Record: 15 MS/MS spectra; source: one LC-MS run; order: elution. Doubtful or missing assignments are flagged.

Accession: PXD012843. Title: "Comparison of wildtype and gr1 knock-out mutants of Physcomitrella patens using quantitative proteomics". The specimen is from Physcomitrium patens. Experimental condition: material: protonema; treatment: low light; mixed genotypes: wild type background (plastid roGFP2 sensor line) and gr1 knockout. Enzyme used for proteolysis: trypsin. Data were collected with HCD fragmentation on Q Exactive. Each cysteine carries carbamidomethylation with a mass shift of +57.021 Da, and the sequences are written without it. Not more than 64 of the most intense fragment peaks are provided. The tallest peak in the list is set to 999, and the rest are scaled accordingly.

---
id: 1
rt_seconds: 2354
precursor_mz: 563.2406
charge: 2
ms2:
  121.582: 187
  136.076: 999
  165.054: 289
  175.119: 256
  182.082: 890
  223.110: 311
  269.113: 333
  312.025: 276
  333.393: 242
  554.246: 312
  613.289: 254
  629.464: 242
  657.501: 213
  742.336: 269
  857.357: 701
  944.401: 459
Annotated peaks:
y1 182.082
y2 269.113
b5 613.289
b6 742.336
b7 857.357
b8 944.401
immonium Y 136.076
Call: RPETEEDSY
Confidence: 99%
Next best: -
Precursor mass error: +4.0 ppm
Cleavages seen: 4 of 8
Residues whose order the peaks leave open: R1-E5

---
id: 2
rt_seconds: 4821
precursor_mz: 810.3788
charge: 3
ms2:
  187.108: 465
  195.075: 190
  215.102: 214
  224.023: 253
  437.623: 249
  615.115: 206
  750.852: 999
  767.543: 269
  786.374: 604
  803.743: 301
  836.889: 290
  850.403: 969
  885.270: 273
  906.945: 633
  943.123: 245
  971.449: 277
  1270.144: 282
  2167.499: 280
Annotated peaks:
y14^2 750.852
y15^2 786.374
y16^2 850.403
y17^2 906.945
b2 215.102
a2 187.108
Call: DVSGEELQAPASEQRPASGSEER
Confidence: 90%
Next best: -
Precursor mass error: +1.8 ppm
Cleavages seen: 5 of 22
Residues whose order the peaks leave open: D1-V2, S3-E6, P10-R23

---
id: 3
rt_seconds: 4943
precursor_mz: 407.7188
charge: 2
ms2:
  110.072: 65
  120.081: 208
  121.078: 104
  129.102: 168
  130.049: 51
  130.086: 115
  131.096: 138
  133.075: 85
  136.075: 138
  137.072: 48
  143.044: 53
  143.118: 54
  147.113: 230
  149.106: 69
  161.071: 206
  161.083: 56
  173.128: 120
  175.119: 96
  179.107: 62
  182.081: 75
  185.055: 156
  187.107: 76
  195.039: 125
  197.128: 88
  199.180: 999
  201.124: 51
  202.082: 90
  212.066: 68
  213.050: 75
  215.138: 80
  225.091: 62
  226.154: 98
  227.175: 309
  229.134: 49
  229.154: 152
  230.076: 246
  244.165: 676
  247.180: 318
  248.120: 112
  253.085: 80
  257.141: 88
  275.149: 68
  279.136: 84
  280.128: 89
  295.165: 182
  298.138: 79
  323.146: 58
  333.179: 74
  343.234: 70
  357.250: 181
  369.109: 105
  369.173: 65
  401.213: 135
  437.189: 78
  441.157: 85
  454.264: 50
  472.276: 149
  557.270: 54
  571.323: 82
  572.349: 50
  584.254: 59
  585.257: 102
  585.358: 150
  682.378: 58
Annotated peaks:
y1 147.113
y2 244.165
y3 357.250
y4 472.276
y5 585.358
b2 230.076
y1-H2O 129.102
y1-NH3 130.086
y2-H2O 226.154
y4-H2O 454.264
y6-NH3 682.378
b2-H2O 212.066
b2-NH3 213.050
b4-NH3 441.157
a2 202.082
Call: DNLDLPK
Confidence: 99%
Next best: -
Precursor mass error: -0.2 ppm
Cleavages seen: 5 of 6
Residues whose order the peaks leave open: D1-N2

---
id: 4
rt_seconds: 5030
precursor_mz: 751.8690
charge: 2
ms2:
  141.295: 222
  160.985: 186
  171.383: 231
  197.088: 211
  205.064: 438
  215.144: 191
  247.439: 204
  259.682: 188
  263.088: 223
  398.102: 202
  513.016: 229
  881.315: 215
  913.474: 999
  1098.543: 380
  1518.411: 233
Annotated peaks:
y8 913.474
y11 1098.543
b2 205.064
Call: GM(ox)LSGGAPLSPDTQR
Confidence: 60%
Next best: none of these, 40%

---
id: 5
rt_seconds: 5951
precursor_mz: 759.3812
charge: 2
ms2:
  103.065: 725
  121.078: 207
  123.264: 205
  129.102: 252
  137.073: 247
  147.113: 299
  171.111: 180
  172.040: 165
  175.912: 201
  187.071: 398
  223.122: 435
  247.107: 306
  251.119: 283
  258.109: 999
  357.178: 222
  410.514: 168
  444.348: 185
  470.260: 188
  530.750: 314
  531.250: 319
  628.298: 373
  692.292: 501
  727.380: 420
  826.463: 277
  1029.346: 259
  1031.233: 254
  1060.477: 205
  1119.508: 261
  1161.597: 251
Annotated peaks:
y1 147.113
y6 692.292
y10 1161.597
b2 187.071
b3 258.109
b4 357.178
b5 470.260
b8 826.463
y1-H2O 129.102
y6-CH4SO 628.298
precursor-CH4SO^2 727.380
Call: DAAVLDKIPDEGM(ox)K
Confidence: 90%
Next best: -
Precursor mass error: +2.3 ppm
Cleavages seen: 6 of 13
Residues whose order the peaks leave open: D1-A2, D6-I8, P9-M13

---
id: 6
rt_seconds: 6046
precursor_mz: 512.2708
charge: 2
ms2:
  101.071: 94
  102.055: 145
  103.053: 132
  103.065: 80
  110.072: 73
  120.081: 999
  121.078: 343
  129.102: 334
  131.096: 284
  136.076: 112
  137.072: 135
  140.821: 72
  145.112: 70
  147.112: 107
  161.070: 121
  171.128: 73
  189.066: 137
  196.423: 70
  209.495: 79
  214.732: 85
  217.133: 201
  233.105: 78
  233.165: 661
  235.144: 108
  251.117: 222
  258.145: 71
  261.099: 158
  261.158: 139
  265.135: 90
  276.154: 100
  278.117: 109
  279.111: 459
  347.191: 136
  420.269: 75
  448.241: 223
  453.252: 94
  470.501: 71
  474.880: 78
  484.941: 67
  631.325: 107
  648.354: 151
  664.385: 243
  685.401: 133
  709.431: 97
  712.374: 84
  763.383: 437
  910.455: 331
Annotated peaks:
y1 147.112
y2 276.154
y3 347.191
y4 448.241
y6 648.354
y7 763.383
y8 910.455
b2 261.158
y1-H2O 129.102
y2-H2O 258.145
y6-NH3 631.325
a2 233.165
immonium E 102.055
immonium F 120.081
Call: IFDSITAEK
Confidence: 99%
Next best: -
Precursor mass error: -1.3 ppm
Cleavages seen: 7 of 8
Residues whose order the peaks leave open: S4-I5

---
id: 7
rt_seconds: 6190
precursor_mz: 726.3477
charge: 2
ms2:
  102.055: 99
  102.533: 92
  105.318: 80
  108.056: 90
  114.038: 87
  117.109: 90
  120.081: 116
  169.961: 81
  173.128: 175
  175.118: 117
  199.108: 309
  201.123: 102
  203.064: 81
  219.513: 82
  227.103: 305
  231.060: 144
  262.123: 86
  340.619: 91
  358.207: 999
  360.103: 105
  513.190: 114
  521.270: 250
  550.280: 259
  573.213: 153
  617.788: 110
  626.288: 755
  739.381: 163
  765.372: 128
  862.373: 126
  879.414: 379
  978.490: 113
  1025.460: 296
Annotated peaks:
y4 358.207
y5 521.270
y7 739.381
y10 1025.460
y12^2 626.288
b2 201.123
a2 173.128
int PE-CO 199.108
int PE 227.103
int PEGND 513.190
immonium E 102.055
immonium F 120.081
Call: LSPEGNDAFYPGGK
Confidence: 90%
Next best: -
Precursor mass error: +5.5 ppm
Cleavages seen: 5 of 13
Residues whose order the peaks leave open: L1-S2, P3-E4, G5-D7, A8-F9, P11-K14
Probable co-eluting peptide: DDENVNSQPFMR (2+, m/z 726.32): y1 175.118, b2 231.060, b3 360.103, y4 550.280, b5 573.213, y6 765.372, y7 879.414

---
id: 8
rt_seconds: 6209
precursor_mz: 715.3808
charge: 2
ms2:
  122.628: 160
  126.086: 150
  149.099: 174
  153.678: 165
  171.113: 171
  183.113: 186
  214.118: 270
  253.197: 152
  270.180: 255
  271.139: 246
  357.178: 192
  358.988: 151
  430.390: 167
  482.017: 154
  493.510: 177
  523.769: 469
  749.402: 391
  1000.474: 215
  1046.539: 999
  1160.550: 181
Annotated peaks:
y7 749.402
y10 1046.539
y10^2 523.769
b2 171.113
b3 270.180
int VN 214.118
int GVN 271.139
Call: LGVNPEASSSEIVK
Confidence: 90%
Next best: -
Precursor mass error: +0.7 ppm
Cleavages seen: 4 of 13
Residues whose order the peaks leave open: L1-G2, P5-A7, S8-K14

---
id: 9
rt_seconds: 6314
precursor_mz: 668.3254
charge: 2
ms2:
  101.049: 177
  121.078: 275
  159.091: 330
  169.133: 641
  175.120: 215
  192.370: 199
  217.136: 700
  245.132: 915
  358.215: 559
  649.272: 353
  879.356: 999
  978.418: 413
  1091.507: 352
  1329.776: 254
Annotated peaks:
y1 175.120
y6 649.272
y8 879.356
y9 978.418
y10 1091.507
b2 245.132
b3 358.215
a2 217.136
Call: LMLVTEGAEGCR
Confidence: 90%
Next best: -
Precursor mass error: +3.0 ppm
Cleavages seen: 5 of 11
Residues whose order the peaks leave open: L1-M2, T5-E6, G7-C11

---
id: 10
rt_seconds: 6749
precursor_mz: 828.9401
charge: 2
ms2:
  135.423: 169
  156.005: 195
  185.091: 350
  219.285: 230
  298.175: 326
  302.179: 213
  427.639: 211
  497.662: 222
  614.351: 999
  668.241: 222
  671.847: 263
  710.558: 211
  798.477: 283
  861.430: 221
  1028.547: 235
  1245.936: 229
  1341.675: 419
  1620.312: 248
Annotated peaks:
y6 614.351
y8 798.477
y10 1028.547
y13 1341.675
b2-H2O 185.091
b3-H2O 298.175
Call: TTIPESTELAPPATTK
Confidence: 90%
Next best: -
Precursor mass error: +2.3 ppm
Cleavages seen: 4 of 15
Residues whose order the peaks leave open: T1-I3, P4-S6, T7-E8, L9-A10, P11-K16

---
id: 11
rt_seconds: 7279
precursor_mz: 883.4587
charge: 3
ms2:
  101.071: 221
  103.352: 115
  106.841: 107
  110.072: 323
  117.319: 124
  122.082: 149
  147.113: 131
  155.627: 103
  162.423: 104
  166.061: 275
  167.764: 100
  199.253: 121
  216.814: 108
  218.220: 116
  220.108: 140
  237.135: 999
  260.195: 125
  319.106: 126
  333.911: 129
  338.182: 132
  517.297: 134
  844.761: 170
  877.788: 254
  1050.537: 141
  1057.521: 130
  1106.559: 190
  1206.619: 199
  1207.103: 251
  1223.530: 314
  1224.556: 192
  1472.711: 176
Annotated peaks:
y1 147.113
y2 260.195
y5 517.297
y20^2 1106.559
y22^2 1206.619
b2 237.135
b3 338.182
b19-H2O^2 1057.521
precursor-NH3^3 877.788
immonium Q 101.071
immonium H 110.072
Call: VHTVLISTQHDETVTNDQIAADLK
Confidence: 90%
Next best: -
Precursor mass error: +3.4 ppm
Cleavages seen: 6 of 23
Residues whose order the peaks leave open: V1-H2, L5-I19, A20-D22

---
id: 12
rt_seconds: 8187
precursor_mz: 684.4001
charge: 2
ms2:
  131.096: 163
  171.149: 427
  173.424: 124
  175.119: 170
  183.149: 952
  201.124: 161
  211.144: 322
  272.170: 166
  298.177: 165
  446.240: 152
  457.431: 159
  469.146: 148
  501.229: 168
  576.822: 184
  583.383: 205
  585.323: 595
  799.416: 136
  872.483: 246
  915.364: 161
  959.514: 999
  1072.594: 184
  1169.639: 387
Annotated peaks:
y1 175.119
y2 272.170
y5 583.383
y8 872.483
y9 959.514
y10 1072.594
y11 1169.639
y11^2 585.323
y11-NH3^2 576.822
a2 171.149
int PL-CO 183.149
int LS 201.124
int PL 211.144
int PLS 298.177
Call: VVPLSSSDLVVPR
Confidence: 99%
Next best: -
Precursor mass error: +2.7 ppm
Cleavages seen: 7 of 12
Residues whose order the peaks leave open: S6-D8, L9-V11

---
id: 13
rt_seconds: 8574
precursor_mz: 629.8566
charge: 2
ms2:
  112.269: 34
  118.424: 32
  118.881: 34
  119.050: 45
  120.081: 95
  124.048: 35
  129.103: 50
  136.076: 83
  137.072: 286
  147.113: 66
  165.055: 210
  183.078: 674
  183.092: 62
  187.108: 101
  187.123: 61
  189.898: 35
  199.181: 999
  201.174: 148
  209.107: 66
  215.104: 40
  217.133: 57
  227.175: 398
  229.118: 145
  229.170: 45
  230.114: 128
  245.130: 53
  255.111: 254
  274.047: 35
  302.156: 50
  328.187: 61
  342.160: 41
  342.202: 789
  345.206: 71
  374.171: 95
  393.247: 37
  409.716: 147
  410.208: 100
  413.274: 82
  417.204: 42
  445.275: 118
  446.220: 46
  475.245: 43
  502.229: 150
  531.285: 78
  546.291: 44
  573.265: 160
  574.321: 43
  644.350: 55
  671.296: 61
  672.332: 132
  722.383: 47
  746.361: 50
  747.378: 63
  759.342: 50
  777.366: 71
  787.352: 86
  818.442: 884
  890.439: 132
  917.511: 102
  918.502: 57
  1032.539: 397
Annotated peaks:
y1 147.113
y4 445.275
y5 574.321
y7 818.442
y7^2 409.716
y8 917.511
y9 1032.539
b2 227.175
b3 342.202
y1-H2O 129.103
a2 199.181
int DV-CO 187.108
int DV 215.104
int PF-CO 217.133
int ID 229.118
int PF 245.130
int IDV 328.187
int PFE 374.171
int PFEQ 502.229
int PFEQA 573.265
int PFEQAV 672.332
immonium F 120.081
Call: LIDVPFEQAVK
Confidence: 99%
Next best: -
Precursor mass error: +1.4 ppm
Cleavages seen: 6 of 10
Residues whose order the peaks leave open: P5-F6, Q8-V10

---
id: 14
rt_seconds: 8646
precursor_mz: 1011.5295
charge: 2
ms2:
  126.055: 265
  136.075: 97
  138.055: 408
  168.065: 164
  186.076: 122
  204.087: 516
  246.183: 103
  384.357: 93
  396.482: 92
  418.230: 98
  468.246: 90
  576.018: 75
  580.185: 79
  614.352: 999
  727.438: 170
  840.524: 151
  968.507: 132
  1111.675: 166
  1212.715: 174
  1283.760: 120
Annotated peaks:
y2 246.183
y4 418.230
y6 614.352
y7 727.438
y8 840.524
y11 1111.675
y12 1212.715
y13 1283.760
int PVGDV 468.246
immonium Y 136.075
Call: YDSSANTATATVIIPVGDVK
Confidence: 90%
Next best: -
Precursor mass error: +6.3 ppm
Cleavages seen: 8 of 19
Residues whose order the peaks leave open: Y1-T7, A10-V12, P15-V16, G17-D18, V19-K20

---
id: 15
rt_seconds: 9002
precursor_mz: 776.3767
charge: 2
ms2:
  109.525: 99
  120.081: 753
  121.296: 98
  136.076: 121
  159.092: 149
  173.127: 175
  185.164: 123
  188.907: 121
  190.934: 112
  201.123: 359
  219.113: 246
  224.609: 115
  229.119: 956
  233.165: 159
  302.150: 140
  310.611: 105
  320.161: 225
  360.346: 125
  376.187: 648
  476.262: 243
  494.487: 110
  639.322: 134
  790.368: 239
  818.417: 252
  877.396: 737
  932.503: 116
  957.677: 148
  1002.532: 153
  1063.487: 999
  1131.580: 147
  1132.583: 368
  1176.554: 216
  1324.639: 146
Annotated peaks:
y7 790.368
y8 877.396
y9 1063.487
y10 1176.554
b2 229.119
b3 376.187
a2 201.123
immonium F 120.081
immonium W 159.092
Call: VEFLWSSDEINGR
Confidence: 90%
Next best: -
Precursor mass error: +1.5 ppm
Cleavages seen: 5 of 12
Residues whose order the peaks leave open: V1-E2, S7-R13
Probable co-eluting peptide: FATVEAIQVDGPFR (2+, m/z 775.41): b2 219.113, b3 320.161, y4 476.262, y7 818.417, y9 1002.532, y10 1131.580